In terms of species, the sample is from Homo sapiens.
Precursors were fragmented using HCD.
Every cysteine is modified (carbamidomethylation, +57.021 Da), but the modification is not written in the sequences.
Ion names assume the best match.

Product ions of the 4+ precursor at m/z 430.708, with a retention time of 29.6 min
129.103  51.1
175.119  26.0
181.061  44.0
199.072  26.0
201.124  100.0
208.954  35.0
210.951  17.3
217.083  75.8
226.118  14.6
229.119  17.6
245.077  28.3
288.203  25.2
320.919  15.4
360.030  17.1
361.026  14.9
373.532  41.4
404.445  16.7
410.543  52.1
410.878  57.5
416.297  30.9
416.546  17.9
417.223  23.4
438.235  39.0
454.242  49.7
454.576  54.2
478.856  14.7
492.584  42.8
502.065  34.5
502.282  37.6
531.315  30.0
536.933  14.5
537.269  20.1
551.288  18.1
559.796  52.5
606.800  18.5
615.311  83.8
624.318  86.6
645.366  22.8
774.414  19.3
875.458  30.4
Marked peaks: y_1+ +R 175.119; y_2+ +I 288.203; y_3+ +K 416.297; y_5+ +ND 645.366; y_6+ +E 774.414; y_7+ +T 875.458; y_7++ 438.235; y_8++ +K 502.282; y_9++ +D 559.796; y_9+++ 373.532; y_10++ +E 624.318; y_10+++ 416.546; y_11+++ +L 454.242; y_12+++ +D 492.584; b_2+ +DE 245.077; y_9-NH3++ 551.288; y_10-H2O++ 615.311; a_2+ 217.083; int DL-CO 201.124; int DL 229.119; y_11+++ M+1 454.576
Match: DEDLEDKTENDKIR (prob. 99%)
Mods: none | Chemical formula: C69H114N20O31 | Calculated monoisotopic mass: 1718.7959 Da | Intensity explained: 63% | Cleavages seen: 11 of 13 | Protein: Neuronal-specific septin-3 (SEPTIN3, Q9UH03) | Protein positions: 242-255 | Measured neutral mass: 1718.803 Da | Order not shown by the fragments: D1-E2, N10-D11